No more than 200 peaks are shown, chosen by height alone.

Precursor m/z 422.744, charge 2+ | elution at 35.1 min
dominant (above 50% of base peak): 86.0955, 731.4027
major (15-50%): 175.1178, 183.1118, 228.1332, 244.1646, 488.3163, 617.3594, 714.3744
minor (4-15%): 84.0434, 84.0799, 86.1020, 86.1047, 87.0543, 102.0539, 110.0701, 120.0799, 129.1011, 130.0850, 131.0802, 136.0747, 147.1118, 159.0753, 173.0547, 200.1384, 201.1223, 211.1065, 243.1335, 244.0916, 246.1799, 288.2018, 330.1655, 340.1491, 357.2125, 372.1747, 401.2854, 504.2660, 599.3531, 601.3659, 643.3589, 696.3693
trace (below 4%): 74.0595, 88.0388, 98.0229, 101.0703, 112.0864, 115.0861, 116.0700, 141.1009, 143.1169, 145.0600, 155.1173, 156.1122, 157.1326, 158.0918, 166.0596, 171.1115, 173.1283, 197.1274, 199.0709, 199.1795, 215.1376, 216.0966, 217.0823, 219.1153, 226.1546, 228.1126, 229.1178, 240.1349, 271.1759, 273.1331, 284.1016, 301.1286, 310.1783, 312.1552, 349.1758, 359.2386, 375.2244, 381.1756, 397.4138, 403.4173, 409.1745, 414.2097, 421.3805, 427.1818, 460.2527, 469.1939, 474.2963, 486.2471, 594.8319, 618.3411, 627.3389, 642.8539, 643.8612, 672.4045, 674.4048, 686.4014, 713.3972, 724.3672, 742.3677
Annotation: 84.04 = Imm-E-H2O | 84.08 = Imm-K-NH3 | 86.10 = Imm-L/I | 87.05 = Imm-N | 102.05 = Imm-E | 129.10 = y(1)-H2O | 130.09 = y(1)-NH3 | 147.11 = y(1) | 200.14 = a(2) | 201.12 = int EV-CO | 211.11 = b(2)-NH3 | 215.14 = int LE-CO | 228.13 = b(2) | 229.12 = int EV | 243.13 = int LE | 246.18 = y(2) | 357.21 = y(3)-H2O | 372.17 = int LEE | 375.22 = y(3) | 486.25 = y(4)-H2O | 504.27 = y(4) | 617.36 = y(5) | 714.37 = y(6)-NH3 | 731.40 = y(6)
Ranking: {"LNLEEVK": "confident, 99%"}
Modifications: none | Calculated monoisotopic mass: 843.4702 Da | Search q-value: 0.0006 | Species: Toxoplasma gondii | Stretches of unproven order: none

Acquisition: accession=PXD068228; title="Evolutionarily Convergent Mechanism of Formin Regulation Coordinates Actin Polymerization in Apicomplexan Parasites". The sample is from Toxoplasma gondii ME49. Sample details: strain: ME49; extract: in-gel tryptic digest. Digestion of the proteins employed trypsin. The spectra were recorded on Orbitrap Eclipse.